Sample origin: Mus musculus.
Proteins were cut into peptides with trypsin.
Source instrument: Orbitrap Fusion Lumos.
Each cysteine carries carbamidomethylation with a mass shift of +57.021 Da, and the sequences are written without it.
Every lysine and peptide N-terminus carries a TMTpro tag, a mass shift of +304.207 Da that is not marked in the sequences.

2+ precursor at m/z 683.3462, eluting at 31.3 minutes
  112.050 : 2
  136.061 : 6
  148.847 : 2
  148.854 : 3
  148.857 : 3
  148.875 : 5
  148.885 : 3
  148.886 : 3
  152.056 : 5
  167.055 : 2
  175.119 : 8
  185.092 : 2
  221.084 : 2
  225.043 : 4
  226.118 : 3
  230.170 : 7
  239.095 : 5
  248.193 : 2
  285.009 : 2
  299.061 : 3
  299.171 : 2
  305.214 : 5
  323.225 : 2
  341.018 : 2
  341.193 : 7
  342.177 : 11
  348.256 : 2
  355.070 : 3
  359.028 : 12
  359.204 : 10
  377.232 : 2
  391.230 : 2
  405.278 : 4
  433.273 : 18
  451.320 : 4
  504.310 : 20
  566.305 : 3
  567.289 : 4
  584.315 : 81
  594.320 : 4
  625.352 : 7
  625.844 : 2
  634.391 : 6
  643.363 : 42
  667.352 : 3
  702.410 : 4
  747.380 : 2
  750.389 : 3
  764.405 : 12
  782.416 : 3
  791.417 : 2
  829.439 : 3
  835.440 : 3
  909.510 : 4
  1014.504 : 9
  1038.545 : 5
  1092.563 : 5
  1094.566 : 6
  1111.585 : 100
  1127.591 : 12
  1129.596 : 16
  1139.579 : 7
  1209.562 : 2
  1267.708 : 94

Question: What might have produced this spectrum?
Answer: QAPT(+79.97)PQPSR
Assignment confidence: 99%

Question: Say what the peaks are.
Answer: y1 at 175.119 | y3 at 359.204 | y5 at 584.315 | b1 at 433.273 | b2 at 504.310 | y3-H2O at 341.193 | y3-NH3 at 342.177 | y5-H2O at 566.305 | y5-NH3 at 567.289 | y6-H3PO4 at 667.352 | y7-H3PO4 at 764.405 | y8-H3PO4 at 835.440 | b6-H3PO4 at 909.510 | a1 at 405.278 | intact tag at 305.214

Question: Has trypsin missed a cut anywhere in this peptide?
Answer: No missed sites.

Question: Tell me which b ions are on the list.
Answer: b1 and b2.